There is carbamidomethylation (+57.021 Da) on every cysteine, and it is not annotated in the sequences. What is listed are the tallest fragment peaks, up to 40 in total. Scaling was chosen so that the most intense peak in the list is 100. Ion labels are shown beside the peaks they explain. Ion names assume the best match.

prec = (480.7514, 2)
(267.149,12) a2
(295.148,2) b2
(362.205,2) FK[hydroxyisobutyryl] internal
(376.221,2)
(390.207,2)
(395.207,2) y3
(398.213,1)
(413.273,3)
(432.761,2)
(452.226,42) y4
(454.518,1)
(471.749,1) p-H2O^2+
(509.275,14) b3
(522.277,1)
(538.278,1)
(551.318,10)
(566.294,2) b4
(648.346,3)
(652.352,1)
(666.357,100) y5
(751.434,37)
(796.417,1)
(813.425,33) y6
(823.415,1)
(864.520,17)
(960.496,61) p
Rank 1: FFK[hydroxyisobutyryl]GYGR - very likely
Mods: hydroxyisobutyrylation on K3
Formula: C47H65N11O11
Mass error: +1.8 ppm
Backbone bonds with an ion: 4 of 6
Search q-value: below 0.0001
Source protein: Serine/arginine-rich splicing factor 5 (Srsf5, O35326)
Protein positions: 23-29
Organism: Mus musculus
Order not shown by the fragments: Y5-R7

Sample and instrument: Organism of origin: Mus musculus. Sample details: material: kidney. Proteins were subjected to digestion with trypsin. The instrument in this experiment was timsTOF Pro. Multiply charged fragments may be listed at their singly charged m/z, since the data were charge-deconvoluted.